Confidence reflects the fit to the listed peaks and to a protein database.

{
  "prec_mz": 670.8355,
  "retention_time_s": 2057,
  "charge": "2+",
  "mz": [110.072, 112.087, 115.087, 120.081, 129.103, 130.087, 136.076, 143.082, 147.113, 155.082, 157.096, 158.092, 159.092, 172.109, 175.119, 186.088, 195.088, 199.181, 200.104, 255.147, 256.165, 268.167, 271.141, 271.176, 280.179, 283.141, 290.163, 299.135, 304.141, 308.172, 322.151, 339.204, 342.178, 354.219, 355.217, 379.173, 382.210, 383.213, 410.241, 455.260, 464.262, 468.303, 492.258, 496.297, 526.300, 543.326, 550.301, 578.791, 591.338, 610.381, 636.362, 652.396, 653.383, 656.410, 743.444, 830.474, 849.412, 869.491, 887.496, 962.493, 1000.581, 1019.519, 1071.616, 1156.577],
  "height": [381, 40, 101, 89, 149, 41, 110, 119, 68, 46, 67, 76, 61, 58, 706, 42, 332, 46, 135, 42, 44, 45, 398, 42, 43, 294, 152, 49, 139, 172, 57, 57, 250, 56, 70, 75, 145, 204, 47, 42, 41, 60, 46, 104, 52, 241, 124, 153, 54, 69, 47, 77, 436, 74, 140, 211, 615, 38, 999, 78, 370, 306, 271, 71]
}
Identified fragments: 110.07 [Imm-H], 112.09 [Imm-R-NH3], 120.08 [Imm-F], 157.10 [a2], 158.09 [y1-NH3], 175.12 [y1], 268.17 [int GIP], 304.14 [b3-H2O], 308.17 [int HGI], 322.15 [b3], 379.17 [b4], 464.26 [a5], 492.26 [b5], 550.30 [y4], 578.79 [y10^2+], 849.41 [y7], 962.49 [y8], 1019.52 [y9], 1156.58 [y10]
Interpretation: SPHGIPSDFLDR
Match confidence: 99%
Competing matches: none
Calculated monoisotopic mass: 1339.6521 Da
Precursor mass error: +3.3 ppm
Matched intensity: 34%
Precursor neutral mass: 1339.656 Da
Order not shown by the fragments: S1-P2, P6-D8, F9-D11

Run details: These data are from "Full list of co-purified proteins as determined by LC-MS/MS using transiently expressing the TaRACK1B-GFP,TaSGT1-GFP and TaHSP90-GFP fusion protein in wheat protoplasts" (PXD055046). Sampled organism(s): Triticum aestivum. Conditions of this sample: material: protoplasts; genotype: transient expression of TaSGT1-GFP; treatment: bait TaSGT1-GFP; time: 16 h after transfection; extract: immunoprecipitation eluate. For digestion, trypsin was used. Precursor fragmentation: HCD.